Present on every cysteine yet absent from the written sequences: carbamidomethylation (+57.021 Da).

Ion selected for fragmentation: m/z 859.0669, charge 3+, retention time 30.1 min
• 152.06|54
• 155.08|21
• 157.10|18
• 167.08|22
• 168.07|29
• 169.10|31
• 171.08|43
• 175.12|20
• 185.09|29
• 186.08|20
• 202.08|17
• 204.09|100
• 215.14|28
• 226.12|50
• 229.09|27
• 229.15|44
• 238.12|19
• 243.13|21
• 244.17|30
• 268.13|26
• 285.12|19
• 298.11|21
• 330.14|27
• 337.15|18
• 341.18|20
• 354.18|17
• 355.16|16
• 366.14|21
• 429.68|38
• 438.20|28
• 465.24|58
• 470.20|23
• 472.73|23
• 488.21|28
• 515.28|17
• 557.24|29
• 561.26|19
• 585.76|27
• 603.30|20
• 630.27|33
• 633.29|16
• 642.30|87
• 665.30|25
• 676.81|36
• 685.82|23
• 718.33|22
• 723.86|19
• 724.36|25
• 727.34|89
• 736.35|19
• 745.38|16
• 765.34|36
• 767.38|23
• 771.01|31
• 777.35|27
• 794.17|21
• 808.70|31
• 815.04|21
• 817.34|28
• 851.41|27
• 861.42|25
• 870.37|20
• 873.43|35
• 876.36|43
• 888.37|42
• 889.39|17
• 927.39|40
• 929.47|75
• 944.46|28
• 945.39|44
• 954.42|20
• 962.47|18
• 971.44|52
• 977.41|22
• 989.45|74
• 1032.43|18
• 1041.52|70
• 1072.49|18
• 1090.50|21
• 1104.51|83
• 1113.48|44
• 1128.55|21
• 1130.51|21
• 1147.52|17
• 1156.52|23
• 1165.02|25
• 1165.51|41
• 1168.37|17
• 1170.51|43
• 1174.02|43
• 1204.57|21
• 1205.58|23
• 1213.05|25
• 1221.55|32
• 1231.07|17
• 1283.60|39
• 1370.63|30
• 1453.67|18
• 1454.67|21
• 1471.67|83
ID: GGNTGTSGGQAGPAGLSTPSTSTSNNSLP
Reliability: probable
Runners-up: nothing close
PTMs: none
Molecular formula: C102H167N33O45
Bonds covered: 11 of 28
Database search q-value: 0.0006
Order not fixed by the main ion series: G1-N3, G5-T6, S7-Q10, G12-A14, P19-S27, L28-P29
Fragment ions:
y11 1104.51
b18 1471.67
y10-H2O 989.45
AGP internal 226.12
y2 229.15
b14 1113.48
b15 1170.51
b11 888.37
b12-H2O 927.39
b16 1283.60
b17 1370.63
b6 488.21
b10 817.34
b4 330.14
b3 229.09
b6-H2O 470.20
b18-H2O M+1 1454.67
b11-H2O 870.37
b18-H2O 1453.67
QAGP internal 354.18
SGG internal 202.08

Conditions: Enzyme used for proteolysis: trypsin. Fragmentation technique: HCD.